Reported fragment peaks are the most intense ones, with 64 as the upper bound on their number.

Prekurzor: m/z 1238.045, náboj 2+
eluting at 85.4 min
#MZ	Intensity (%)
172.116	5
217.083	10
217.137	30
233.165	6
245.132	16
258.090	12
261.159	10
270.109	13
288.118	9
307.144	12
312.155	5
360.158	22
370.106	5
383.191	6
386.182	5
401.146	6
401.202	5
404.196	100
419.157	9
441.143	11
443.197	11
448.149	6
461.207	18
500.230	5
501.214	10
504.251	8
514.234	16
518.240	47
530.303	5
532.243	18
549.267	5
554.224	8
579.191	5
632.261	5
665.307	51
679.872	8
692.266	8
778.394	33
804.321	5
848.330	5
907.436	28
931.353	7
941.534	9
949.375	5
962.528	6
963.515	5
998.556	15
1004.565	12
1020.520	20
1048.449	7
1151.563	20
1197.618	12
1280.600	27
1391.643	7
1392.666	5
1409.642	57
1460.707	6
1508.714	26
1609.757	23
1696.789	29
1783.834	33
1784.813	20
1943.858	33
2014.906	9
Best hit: MIDTAC(+57.02)SSTVEEMLEIFNPC(+57.02)K
Match probability: 0.99
Competing matches: none in contention
PTMs: carbamidomethylation on C6 and carbamidomethylation on C20 | Theoretical neutral mass: 2474.0838 Da | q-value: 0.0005 | Protein: Uncharacterized protein (PSYICH_LOCUS2493, A0A9P0CHA6) | Location: 130-150 | Organism: Psylliodes chrysocephalus | Cleavage: one end was not made by the enzyme
Labelled peaks: 404.196 is y3, 1409.642 is y11, 665.307 is y5, 518.240 is y4, 1943.858 is y16, 1783.834 is y15, 778.394 is y6, 217.137 is a2, 1696.789 is y14, 907.436 is y7, 1280.600 is y10, 1508.714 is y12, 1609.757 is y13, 360.158 is b3, 1020.520 is y8, 1151.563 is y9, 461.207 is b4, 532.243 is b5, 245.132 is b2, 514.234 is b5-H2O, 270.109 is int. DTA-H2O, 307.144 is y2, 258.090 is int. PC(+57.02), 443.197 is b4-H2O, 261.159 is int. IF, 501.214 is y4-NH3, 217.083 is int. DT, 2014.906 is y17, 288.118 is int. DTA, 504.251 is a5, 1391.643 is y11-H2O, 1048.449 is b10-H2O, 233.165 is int. IF-CO, 448.149 is int. DTAC(+57.02), 949.375 is b9-H2O, 500.230 is y4-H2O, 848.330 is b8-H2O, 401.202 is int. IDTA

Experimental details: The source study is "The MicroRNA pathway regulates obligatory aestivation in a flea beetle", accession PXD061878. The biological source of the sample is Psylliodes chrysocephalus. Conditions of this sample: material: whole body, adult females (pool of 4). The digestion used trypsin. Data were collected with HCD fragmentation on Q Exactive.